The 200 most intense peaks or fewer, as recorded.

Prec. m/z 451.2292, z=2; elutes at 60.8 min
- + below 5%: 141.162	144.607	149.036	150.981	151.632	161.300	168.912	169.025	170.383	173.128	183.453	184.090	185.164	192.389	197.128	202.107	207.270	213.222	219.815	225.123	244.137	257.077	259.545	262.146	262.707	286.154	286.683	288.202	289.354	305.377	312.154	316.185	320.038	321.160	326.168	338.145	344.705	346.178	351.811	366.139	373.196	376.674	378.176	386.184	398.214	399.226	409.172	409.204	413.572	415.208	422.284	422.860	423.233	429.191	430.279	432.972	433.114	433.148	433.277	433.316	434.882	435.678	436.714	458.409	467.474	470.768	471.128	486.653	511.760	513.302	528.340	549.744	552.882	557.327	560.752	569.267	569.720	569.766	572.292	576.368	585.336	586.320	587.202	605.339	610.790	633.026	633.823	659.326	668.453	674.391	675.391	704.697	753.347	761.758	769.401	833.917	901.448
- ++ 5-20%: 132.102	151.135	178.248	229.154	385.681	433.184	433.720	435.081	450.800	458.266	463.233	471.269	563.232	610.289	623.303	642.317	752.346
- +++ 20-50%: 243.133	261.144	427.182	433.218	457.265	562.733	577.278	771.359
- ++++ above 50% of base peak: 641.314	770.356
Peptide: ELSDPVEL [99%]
Modifications: none | Elemental formula: C39H64N8O16 | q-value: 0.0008 | Species: Homo sapiens | Stretches of unproven order: E1-L2, P5-V6
Assignments: 132.102: y1, 197.128: PV internal, 225.123: b2-H2O, 243.133: b2, 244.137: b2 isotope, 261.144: y2, 262.146: y2 isotope, 312.154: b3-H2O, 326.168: PVE internal, 427.182: b4-H2O, 457.265: y4, 458.266: y4 isotope, 572.292: y5, 623.303: b6-H2O, 641.314: b6, 642.317: b6 isotope, 659.326: y6, 752.346: b7-H2O, 753.347: b7-H2O isotope, 770.356: b7, 771.359: b7 isotope, 901.448: parent

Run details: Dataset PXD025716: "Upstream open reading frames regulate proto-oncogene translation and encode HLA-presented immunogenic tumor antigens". The sample material stems from Homo sapiens. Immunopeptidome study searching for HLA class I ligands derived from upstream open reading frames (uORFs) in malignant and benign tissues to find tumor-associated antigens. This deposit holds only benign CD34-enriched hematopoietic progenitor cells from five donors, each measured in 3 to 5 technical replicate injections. The sample: material: CD34-enriched hematopoietic progenitor cells from mobilized blood; clinical group: benign (no hematological malignancy); extract: HLA class I peptides (W6/32 immunoaffinity); method: nano-LC-MS/MS, Orbitrap Fusion Lumos, CID, positive. The analysis was done without digesting the sample with a protease. Fragmentation used: CID.